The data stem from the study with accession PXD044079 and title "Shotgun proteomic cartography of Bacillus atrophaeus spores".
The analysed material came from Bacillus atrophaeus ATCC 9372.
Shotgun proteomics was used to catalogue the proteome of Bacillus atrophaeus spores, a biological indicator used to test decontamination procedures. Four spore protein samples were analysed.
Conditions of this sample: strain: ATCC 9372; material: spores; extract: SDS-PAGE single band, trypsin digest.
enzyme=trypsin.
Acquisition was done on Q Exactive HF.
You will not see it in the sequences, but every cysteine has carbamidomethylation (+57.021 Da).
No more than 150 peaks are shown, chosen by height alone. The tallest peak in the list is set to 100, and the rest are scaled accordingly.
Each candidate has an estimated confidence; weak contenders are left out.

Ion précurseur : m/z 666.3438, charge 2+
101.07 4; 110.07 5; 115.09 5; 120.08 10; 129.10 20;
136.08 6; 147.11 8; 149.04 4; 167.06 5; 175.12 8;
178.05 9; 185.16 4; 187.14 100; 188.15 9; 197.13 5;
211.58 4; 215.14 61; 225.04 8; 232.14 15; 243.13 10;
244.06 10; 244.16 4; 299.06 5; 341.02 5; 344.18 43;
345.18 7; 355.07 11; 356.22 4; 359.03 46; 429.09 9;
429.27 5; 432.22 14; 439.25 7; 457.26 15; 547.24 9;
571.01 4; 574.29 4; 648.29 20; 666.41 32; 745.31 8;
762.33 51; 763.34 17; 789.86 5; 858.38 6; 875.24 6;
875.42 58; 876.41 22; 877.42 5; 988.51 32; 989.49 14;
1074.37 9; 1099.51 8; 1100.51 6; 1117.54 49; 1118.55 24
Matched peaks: y1+ (175.12), y2+ (232.14), y4+ (432.22), y5+ (547.24), y6+ (648.29), y7+ (762.33), y8+ (875.42), y9+ (988.51), y10+ (1117.54), b2+ (215.14), b3+ (344.18), b4+ (457.26), y7-NH3+ (745.31), y8-NH3+ (858.38), b2-H2O+ (197.13), b4-H2O+ (439.25), a2+ (187.14), a4+ (429.27), int(IE) (243.13), int(IEI) (356.22), a2+ isotope (188.15), b3+ isotope (345.18), y7+ isotope (763.34), y8+ isotope (876.41), y8+ 2nd isotope (877.42), y10+ isotope (1118.55)
Putative IDs: {"TIEILNTDAEGR": "99%"}
Mods: none
Elemental formula: C55H94N16O22
Theoretical neutral mass: 1330.6729 Da
Bonds covered: 9 of 11
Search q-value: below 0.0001
Protein: Probable cytosol aminopeptidase (pepA, A0ABN3ZFQ5)
Location: 336-347
Organism: Bacillus atrophaeus
Measured neutral mass: 1330.673 Da
Residues the ladder does not order: T1-I2, A9-E10